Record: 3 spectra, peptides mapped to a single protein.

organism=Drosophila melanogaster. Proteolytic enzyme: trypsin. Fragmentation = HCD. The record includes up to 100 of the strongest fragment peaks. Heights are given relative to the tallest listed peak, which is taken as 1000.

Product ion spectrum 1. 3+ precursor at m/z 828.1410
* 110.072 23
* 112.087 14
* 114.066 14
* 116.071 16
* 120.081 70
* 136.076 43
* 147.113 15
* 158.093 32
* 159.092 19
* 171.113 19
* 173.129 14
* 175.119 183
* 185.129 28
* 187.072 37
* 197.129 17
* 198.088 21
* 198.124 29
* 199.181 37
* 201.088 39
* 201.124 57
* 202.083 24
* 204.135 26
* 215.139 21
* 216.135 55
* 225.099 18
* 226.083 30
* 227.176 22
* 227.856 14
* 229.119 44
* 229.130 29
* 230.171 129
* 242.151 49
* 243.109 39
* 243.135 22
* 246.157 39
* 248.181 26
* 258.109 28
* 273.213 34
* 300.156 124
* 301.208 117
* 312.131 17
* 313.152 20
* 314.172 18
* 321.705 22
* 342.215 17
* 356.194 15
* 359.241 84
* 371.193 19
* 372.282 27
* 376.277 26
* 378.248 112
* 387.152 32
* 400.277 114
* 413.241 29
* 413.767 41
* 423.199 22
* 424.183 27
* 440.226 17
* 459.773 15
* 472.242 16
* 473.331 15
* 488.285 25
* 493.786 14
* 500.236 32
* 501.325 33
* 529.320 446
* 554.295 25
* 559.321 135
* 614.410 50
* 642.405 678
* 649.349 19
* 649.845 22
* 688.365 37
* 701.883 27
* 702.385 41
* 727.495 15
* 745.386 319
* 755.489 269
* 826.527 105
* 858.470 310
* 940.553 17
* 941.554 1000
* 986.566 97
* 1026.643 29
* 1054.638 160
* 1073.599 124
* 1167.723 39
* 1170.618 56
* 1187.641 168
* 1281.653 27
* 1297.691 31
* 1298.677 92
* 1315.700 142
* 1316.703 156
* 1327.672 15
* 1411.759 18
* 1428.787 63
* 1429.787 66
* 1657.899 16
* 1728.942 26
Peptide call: AVEILADIIQNSK[+229.1629]LGEAEIAR
Match confidence: 99%
Fragment assignments:
  112.09 immonium R-NH3
  158.09 y1-NH3
  171.11 b2
  175.12 y1
  229.13 y2-NH3
  230.17 tag ion
  246.16 y2
  300.16 b3
  342.22 y3-NH3
  359.24 y3
  413.24 b4
  488.29 y4
  559.32 y5
  688.37 y6
  745.39 y7
  858.47 y8

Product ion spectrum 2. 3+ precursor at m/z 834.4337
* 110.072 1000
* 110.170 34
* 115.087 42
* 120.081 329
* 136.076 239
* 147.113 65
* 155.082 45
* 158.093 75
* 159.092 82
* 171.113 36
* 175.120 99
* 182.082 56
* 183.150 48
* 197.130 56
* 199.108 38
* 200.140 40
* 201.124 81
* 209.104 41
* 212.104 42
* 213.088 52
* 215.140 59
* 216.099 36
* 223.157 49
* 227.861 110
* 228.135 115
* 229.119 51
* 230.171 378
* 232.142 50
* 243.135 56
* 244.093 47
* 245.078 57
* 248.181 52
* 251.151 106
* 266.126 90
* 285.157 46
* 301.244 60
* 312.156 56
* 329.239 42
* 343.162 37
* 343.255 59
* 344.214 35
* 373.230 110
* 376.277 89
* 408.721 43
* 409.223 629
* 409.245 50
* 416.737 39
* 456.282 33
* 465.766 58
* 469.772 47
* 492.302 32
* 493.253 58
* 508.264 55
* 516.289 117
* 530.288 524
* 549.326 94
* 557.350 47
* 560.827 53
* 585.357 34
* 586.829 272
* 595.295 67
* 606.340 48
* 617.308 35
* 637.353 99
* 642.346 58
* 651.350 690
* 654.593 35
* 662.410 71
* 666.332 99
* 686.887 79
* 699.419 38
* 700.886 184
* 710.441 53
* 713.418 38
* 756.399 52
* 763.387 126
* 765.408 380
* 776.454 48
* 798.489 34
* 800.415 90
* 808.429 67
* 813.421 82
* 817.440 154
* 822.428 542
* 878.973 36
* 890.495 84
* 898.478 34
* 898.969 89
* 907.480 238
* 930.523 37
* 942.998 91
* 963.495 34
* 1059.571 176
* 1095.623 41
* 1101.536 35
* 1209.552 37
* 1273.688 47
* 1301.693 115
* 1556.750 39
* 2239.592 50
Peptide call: [+229.1629]-RSQTDLELEVENLGAHLNAY
Match confidence: 99%
Fragment assignments:
  110.07 immonium H
  136.08 immonium Y
  171.11 int. LG
  182.08 y1
  200.14 int. NL-CO
  201.12 int. DL-CO
  209.10 int. AH
  215.14 int. LE-CO
  216.10 int. SQ
  223.16 int. HL-CO
  228.14 int. NL
  229.12 int. DL
  230.17 tag ion
  243.14 int. LE
  244.09 int. EN
  251.15 int. HL
  266.13 int. GAH
  285.16 int. NLG
  343.16 int. VEN
  409.22 b5++
  456.28 b2-NH3
  465.77 b6++
  530.29 b7++
  586.83 b8++
  617.31 y5
  642.35 b9-H2O++
  651.35 b9++
  700.89 b10++
  756.40 b11-H2O++
  765.41 b11++
  800.42 b5-NH3
  813.42 b12-H2O++
  817.44 b5
  822.43 b12++
  878.97 b13++
  898.48 b14-H2O++
  898.97 b14-NH3++
  907.48 b14++
  930.52 b6
  943.00 b15++
  1059.57 b7
  1101.54 y10
  1301.69 b9

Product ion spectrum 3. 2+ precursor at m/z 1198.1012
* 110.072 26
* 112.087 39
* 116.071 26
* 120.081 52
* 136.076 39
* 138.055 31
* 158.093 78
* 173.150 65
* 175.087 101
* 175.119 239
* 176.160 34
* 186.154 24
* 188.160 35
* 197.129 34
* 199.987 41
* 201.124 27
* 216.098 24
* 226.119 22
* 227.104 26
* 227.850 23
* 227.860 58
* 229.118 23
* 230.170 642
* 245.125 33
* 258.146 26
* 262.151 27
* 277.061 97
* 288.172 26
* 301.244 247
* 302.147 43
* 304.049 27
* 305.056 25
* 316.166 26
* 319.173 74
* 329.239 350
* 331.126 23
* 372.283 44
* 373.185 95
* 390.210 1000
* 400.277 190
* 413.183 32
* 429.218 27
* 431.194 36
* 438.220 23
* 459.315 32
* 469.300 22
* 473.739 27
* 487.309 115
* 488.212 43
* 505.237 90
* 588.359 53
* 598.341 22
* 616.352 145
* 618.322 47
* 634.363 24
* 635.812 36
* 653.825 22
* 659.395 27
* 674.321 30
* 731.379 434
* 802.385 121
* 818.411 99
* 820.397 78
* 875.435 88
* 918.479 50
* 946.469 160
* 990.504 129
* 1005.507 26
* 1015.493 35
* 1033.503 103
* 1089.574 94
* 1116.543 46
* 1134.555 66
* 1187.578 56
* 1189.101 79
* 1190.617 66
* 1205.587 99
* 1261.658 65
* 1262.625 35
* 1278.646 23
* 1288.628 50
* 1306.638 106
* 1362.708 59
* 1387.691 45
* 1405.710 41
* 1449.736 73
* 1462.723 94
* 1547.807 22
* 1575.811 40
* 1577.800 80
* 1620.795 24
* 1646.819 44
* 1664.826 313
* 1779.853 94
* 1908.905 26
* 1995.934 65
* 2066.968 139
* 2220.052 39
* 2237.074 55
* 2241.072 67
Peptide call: [+229.1629]-VASEDSGASTATVGLW[+15.9949]IDAGSR
Match confidence: 90%
Fragment assignments:
  112.09 immonium R-NH3
  158.09 y1-NH3
  175.12 y1
  201.12 int. TV
  216.10 int. SGA
  229.12 int. ID
  230.17 tag ion
  245.13 y2-NH3
  258.15 int. TVG
  262.15 y2
  288.17 int. LW[+15.9949]-CO
  301.24 a1
  302.15 y3-NH3
  316.17 int. LW[+15.9949]
  319.17 y3
  329.24 b1
  331.13 int. DSGA
  372.28 a2
  373.19 y4-NH3
  390.21 y4
  400.28 b2
  431.19 int. W[+15.9949]ID
  459.32 a3
  469.30 b3-H2O
  487.31 b3
  488.21 y5-NH3
  505.24 y5
  588.36 a4
  598.34 b4-H2O
  616.35 b4
  618.32 y6
  731.38 b5
  802.39 y7-H2O
  818.41 b6
  820.40 y7
  875.44 b7
  918.48 a8
  946.47 b8
  990.50 y9
  1005.51 a9
  1015.49 b9-H2O
  1033.50 b9
  1089.57 y10
  1116.54 b10-H2O
  1134.56 b10
  1187.58 b11-H2O
  1189.10 precursor-H2O++
  1190.62 y11
  1205.59 b11
  1261.66 y12
  1278.65 a12
  1288.63 b12-H2O
  1306.64 b12
  1362.71 y13
  1387.69 b13-H2O
  1405.71 b13
  1449.74 y14
  1462.72 b14
  1547.81 a15
  1575.81 b15
  1577.80 y16
  1646.82 y17-H2O
  1664.83 y17
  1779.85 y18
  1908.91 y19
  1995.93 y20
  2066.97 y21

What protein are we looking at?
Mitochondrial-processing peptidase subunit beta (UQCR-C1, Q9VFF0).

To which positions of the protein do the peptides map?
VASEDSGASTATVGLWIDAGSR (52-73), RSQTDLELEVENLGAHLNAY (97-116), AVEILADIIQNSKLGEAEIAR (136-156).

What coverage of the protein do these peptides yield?
They cover 13% of the protein, 63 of its 470 residues.